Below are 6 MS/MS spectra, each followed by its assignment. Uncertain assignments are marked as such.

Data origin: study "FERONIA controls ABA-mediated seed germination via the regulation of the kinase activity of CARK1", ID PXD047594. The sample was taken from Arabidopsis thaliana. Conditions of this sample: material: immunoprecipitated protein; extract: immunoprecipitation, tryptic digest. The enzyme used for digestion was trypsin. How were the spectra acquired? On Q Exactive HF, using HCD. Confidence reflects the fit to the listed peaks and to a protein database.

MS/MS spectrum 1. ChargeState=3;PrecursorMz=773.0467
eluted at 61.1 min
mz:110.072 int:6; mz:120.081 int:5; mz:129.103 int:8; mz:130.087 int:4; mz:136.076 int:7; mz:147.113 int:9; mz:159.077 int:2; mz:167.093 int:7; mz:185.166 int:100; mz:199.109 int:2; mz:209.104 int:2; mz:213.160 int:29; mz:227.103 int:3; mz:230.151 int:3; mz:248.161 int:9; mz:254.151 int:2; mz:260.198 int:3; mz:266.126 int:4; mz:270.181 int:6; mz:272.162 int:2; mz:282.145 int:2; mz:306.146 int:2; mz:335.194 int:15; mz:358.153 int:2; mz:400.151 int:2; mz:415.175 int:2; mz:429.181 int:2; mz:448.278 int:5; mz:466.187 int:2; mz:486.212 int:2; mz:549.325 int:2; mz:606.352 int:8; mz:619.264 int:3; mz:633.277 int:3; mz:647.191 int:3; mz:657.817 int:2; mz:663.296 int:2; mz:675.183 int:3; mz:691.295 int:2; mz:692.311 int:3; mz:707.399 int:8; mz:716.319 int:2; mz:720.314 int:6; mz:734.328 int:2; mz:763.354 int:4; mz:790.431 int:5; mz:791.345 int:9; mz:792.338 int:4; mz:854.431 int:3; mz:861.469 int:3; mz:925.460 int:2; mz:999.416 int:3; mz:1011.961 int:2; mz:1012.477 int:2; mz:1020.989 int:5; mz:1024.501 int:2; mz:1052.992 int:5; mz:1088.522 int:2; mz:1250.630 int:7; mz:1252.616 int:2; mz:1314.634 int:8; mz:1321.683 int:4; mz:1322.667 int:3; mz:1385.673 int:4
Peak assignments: a2 = 185.166; b2 = 213.160; y3 = 335.194; y2 = 248.161; y1 = 147.113; y7 = 707.399; y1-H2O = 129.103; y12 = 1314.634; y6 = 606.352; y12-CH4SO = 1250.630; imm Y = 136.076; b3 = 270.181; imm H = 110.072; imm F = 120.081; y4 = 448.278; y19-CH4SO++ = 1020.989; y8-CH4SO = 790.431; y19++ = 1052.992; y1-NH3 = 130.087; int. H[Carbamidomethyl]A = 266.126; y13 = 1385.673; int. PE = 227.103; y2-H2O = 230.151; y8 = 854.431; y9-CH4SO = 861.469; int. LGT-H2O = 254.151; int. YH[Carbamidomethyl] = 358.153; int. LGT = 272.162; y9 = 925.460; int. GT = 159.077; y5 = 549.325; y10 = 1088.522; int. GYH[Carbamidomethyl] = 415.175; int. GTF = 306.146; y12++ = 657.817; int. PE-CO = 199.109; int. GYH[Carbamidomethyl]A = 486.212
Ranked matches:
  VLGTFGYH[Carbamidomethyl]APEYAM[Oxidation]TGTLSTK | likely, 70%

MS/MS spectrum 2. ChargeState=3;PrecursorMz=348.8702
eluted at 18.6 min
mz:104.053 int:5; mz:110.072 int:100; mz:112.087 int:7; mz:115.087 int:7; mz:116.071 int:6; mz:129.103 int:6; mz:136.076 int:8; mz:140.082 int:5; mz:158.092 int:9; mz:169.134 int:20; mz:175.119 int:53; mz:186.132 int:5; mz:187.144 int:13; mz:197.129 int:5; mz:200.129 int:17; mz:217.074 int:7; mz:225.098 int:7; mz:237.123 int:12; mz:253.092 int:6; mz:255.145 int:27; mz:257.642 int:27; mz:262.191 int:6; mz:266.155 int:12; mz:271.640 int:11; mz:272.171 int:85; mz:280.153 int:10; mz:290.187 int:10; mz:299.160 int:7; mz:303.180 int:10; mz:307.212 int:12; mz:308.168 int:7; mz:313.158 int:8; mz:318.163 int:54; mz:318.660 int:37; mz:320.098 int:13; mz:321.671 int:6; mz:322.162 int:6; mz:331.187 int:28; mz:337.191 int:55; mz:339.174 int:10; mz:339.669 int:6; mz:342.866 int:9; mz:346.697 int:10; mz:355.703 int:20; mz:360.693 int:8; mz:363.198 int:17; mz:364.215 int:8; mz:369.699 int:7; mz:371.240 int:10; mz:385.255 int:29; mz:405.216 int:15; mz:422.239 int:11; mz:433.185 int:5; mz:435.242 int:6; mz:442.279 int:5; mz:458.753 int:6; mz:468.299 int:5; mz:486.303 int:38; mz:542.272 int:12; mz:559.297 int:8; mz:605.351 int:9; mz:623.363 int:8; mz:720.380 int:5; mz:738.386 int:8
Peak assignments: no assignments
Ranked matches: unidentified

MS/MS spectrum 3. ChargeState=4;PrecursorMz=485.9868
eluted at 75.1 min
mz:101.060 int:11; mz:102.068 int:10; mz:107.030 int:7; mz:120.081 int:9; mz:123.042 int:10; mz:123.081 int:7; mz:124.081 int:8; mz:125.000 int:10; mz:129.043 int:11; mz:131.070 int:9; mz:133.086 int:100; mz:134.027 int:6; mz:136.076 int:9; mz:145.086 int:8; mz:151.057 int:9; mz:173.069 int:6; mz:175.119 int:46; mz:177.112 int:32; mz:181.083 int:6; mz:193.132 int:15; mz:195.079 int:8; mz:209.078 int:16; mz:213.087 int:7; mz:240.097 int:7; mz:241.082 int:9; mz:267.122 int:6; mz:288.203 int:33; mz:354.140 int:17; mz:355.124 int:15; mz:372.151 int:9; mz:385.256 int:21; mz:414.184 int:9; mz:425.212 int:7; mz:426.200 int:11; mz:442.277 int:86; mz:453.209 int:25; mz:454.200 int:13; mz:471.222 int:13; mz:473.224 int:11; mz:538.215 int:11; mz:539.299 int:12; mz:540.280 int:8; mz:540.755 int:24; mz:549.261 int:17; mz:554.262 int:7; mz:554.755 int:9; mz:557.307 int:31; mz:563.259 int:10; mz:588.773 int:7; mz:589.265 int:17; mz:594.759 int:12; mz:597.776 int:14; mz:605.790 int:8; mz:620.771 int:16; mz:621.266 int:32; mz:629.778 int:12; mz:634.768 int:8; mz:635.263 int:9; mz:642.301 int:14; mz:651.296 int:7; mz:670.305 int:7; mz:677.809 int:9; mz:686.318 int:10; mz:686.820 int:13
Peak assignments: y4 = 442.277; y1 = 175.119; y2 = 288.203; b4-H2O = 453.209; y3 = 385.256; b3-H2O = 354.140; b3-NH3 = 355.124; y3++ = 193.132; b4 = 471.222; y12++ isotope = 686.820; y12++ = 686.318; imm Y = 136.076; b2-NH3 = 241.082; b3 = 372.151; y12-NH3++ = 677.809; b2-H2O = 240.097
Ranked matches:
  QENVVALLGYC[Carbamidomethyl]VDGPLR with a calcium ion in place of two protons (+37.947 Da); the site is not settled | toss-up, 40%

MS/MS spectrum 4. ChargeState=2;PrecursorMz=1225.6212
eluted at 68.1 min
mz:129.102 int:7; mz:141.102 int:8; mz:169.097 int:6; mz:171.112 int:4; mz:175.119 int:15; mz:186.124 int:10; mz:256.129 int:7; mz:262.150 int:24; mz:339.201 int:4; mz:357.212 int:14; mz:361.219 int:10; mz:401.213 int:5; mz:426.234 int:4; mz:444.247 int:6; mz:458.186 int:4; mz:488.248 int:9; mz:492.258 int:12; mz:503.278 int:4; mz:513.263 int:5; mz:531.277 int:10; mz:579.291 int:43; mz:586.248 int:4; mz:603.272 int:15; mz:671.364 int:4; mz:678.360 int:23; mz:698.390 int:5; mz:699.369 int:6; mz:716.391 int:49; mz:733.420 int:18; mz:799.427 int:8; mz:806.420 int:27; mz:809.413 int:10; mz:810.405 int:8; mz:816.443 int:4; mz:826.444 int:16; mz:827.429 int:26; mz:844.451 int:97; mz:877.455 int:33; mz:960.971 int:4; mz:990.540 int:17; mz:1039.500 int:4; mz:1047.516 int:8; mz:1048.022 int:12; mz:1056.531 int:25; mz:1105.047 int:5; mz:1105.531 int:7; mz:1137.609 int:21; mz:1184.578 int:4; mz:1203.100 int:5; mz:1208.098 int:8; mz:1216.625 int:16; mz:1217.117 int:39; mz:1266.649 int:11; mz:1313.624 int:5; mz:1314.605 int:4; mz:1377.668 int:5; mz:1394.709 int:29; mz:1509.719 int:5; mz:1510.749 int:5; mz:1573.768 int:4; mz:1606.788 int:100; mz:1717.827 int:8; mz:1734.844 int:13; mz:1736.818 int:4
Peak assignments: y14 = 1606.788; b7 = 844.451; b6 = 716.391; y5 = 579.291; p-NH3++ = 1217.117; y8 = 877.455; y12 = 1394.709; y7 = 806.420; b7-NH3 = 827.429; b9 = 1056.531; y2 = 262.150; y6 = 678.360; y10 = 1137.609; y9 = 990.540; p-H2O++ = 1216.625; b7-H2O = 826.444; y1 = 175.119; b3 = 357.212; y15 = 1734.844; y4 = 492.258; y18++ isotope = 1048.022; y11 = 1266.649; y3 = 361.219; b5 = 531.277; int. SSK[Carbamidomethyl]Q = 488.248; y18++ = 1047.516; y15-NH3 = 1717.827; b6-NH3 = 699.369; b4 = 444.247; b11 = 1313.624; int. SK[Carbamidomethyl]Q = 401.213; b5-H2O = 513.263; b4-H2O = 426.234; b10 = 1184.578; b3-H2O = 339.201; b9-NH3 = 1039.500; a5 = 503.278
Ranked matches:
  KLDSSK[Carbamidomethyl]QPDQEFLAQVSMVSR | very likely, 90%

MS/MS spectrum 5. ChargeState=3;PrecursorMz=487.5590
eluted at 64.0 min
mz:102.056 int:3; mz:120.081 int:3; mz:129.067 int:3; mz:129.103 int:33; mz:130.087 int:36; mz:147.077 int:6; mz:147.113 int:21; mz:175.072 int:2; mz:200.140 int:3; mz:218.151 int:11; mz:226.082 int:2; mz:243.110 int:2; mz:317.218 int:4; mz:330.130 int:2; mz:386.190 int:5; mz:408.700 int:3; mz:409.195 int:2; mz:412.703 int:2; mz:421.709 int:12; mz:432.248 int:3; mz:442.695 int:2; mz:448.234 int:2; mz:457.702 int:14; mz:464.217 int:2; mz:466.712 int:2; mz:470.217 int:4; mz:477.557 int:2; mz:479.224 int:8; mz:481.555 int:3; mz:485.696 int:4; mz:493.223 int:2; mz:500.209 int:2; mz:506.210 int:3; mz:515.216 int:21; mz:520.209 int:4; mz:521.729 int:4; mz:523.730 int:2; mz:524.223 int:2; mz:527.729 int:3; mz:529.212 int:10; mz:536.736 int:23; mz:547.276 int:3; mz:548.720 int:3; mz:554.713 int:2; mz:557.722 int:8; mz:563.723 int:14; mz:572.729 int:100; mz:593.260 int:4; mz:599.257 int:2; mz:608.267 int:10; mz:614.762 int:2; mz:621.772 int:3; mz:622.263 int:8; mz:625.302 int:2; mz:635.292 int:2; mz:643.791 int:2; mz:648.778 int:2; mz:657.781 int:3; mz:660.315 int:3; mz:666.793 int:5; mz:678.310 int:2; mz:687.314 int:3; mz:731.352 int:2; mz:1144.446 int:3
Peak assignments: y1-NH3 = 130.087; y1-H2O = 129.103; y1 = 147.113; y2 = 218.151; a2 = 147.077; y3 = 317.218; b10 = 1144.446; y2-H2O = 200.140; p-H2O+++ = 481.555; y12++ = 687.314; y5 = 547.276; y4 = 432.248; imm F = 120.081; y12-H2O++ = 678.310; b2 = 175.072; y11-NH3++ = 635.292; int. DDV = 330.130
Ranked matches:
  SSNVLLFDDDVAK, carrying a calcium ion in place of two protons (+37.947 Da) at an undetermined site | very likely, 90%

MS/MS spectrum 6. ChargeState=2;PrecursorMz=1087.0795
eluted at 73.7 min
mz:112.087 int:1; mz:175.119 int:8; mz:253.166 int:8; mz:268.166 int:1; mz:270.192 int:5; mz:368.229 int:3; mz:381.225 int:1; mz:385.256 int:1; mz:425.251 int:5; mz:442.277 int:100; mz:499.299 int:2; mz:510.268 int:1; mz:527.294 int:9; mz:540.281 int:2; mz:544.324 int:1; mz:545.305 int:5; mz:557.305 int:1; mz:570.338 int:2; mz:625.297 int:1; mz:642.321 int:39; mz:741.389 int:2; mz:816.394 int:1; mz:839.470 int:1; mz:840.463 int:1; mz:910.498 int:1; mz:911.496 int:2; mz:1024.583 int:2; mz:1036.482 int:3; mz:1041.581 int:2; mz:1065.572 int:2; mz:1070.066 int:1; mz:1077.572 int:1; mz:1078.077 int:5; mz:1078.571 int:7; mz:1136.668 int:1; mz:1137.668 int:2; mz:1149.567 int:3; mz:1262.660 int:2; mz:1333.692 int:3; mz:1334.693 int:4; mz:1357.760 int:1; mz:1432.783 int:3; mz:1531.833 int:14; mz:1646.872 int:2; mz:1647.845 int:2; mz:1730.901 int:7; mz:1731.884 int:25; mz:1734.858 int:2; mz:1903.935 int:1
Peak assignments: y4 = 442.277; b5 = 642.321; b15 = 1731.884; y14 = 1531.833; b4 = 527.294; y1 = 175.119; b2-NH3 = 253.166; p-NH3++ = 1078.571; y4-NH3 = 425.251; b2 = 270.192; p-H2O++ = 1078.077; y12 isotope = 1334.693; y9 = 1036.482; y12 = 1333.692; y10 = 1149.567; y13 = 1432.783; y3-NH3 = 368.229; y11 = 1262.660; y15 = 1646.872; a4 = 499.299; y5-NH3 = 540.281; b10 = 1137.668; b6 = 741.389; b9 = 1024.583; b8 = 911.496; b7 = 840.463; y5 = 557.305; y3 = 385.256; b4-NH3 = 510.268; imm R-NH3 = 112.087; b5-NH3 = 625.297; b3-NH3 = 381.225; y17 = 1903.935; b12 = 1357.760; int. GPL = 268.166; y7 = 816.394
Ranked matches:
  LRQEN[Deamidated]VVALLGYC[Carbamidomethyl]VDGPLR | near certain, 99%